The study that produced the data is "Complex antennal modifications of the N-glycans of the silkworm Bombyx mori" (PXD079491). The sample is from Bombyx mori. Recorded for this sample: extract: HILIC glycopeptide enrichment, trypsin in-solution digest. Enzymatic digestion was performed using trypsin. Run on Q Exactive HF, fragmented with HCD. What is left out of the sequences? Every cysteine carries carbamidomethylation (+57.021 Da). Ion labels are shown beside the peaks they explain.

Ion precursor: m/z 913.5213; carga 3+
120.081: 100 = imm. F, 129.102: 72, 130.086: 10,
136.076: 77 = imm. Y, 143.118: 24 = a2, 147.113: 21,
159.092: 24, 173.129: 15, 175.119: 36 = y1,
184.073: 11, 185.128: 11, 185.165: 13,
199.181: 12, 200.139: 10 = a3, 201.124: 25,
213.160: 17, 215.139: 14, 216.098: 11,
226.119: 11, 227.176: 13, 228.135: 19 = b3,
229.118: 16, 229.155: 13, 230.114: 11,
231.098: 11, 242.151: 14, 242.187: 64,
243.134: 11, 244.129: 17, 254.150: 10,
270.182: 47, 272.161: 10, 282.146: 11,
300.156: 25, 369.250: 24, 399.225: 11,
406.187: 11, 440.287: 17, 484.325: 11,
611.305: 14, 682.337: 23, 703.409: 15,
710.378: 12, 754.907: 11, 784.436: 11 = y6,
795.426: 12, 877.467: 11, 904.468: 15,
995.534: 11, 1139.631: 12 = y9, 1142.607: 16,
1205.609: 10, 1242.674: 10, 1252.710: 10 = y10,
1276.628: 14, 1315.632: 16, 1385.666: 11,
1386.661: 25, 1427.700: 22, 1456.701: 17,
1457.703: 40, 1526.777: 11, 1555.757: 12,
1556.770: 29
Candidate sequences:
* GIGIMPFLGGVVMTILNLQYGYILR	60%
Neutral mass: 2737.542 Da